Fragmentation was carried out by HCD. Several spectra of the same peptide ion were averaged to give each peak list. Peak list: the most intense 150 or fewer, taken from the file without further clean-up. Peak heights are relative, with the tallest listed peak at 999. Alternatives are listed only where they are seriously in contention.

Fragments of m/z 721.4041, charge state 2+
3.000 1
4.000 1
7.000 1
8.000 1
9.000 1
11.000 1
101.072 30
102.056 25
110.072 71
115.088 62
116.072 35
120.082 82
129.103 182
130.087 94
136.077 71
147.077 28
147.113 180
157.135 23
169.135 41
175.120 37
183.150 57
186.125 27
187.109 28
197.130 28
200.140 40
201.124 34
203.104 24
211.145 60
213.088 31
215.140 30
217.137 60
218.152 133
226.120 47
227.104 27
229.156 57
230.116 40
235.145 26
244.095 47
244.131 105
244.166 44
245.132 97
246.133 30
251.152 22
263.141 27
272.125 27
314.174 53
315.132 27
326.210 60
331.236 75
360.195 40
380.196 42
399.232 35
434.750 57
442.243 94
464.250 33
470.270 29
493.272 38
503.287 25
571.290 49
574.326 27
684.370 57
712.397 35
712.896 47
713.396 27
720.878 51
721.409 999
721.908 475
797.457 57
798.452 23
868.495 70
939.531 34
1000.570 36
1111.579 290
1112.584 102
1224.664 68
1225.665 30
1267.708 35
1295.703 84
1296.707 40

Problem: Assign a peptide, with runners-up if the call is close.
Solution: RGLDIELAAGDLAK (99%)

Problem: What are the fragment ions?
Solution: 102.056: immonium E, 129.103: y(1)-18, 130.087: y(1)-17, 147.113: y(1), 200.140: y(2)-18, 201.124: y(2)-17, 218.152: y(2), 244.095: internal-AGD, 314.174: internal-ELA, 315.132: internal-AAGD, 331.236: y(3), 399.232: b(7)^2, 434.750: b(8)^2, 442.243: b(4), 470.270: b(9)^2, 503.287: y(5), 574.326: y(6), 684.370: b(6), 712.397: precursor-18^2, 712.896: precursor-17^2, 713.396: precursor-17^2 isotope, 721.409: precursor^2, 721.908: precursor^2 isotope, 797.457: b(7), 798.452: b(7) isotope, 868.495: b(8), 939.531: b(9), 1000.570: y(10), 1111.579: b(11), 1112.584: b(11) isotope, 1224.664: b(12), 1225.665: b(12) isotope, 1267.708: y(13)-18, 1295.703: b(13), 1296.707: b(13) isotope